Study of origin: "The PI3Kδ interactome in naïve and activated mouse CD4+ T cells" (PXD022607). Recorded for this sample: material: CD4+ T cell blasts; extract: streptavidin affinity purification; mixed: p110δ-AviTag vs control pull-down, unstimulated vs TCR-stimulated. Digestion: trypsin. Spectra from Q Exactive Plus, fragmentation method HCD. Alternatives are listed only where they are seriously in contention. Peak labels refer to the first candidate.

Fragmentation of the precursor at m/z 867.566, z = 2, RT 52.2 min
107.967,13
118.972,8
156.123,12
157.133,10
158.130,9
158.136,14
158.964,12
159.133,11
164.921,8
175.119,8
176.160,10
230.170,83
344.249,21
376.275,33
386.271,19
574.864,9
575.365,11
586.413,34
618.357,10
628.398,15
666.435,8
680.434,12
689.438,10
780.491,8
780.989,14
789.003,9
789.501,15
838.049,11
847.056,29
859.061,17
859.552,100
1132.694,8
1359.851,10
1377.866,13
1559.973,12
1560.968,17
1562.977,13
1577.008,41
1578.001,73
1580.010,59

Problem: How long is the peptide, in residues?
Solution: Residues: 8.

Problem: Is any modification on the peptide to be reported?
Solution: Yes, namely a TMT 6/10/11-plex tag on the N-terminus, a TMT 6/10/11-plex tag on K5 and a TMT 6/10/11-plex tag on K8.

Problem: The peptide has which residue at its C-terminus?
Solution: K (lysine).

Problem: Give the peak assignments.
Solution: 376.28: y1 +K[TMT6plex], 586.41: y3 +PI, 386.27: b1 +[TMT6plex]-R, 628.40: b3 +LE, 574.86: b5 2+ +YK[TMT6plex], 859.06: prec-NH3 2+, 230.17: tag ion, 575.37: b5 2+ iso1

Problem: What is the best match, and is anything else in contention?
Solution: [TMT6plex]-RLEYK[TMT6plex]PIK[TMT6plex], fairly confident, 95%

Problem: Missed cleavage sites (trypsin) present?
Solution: 1 in total, after R1.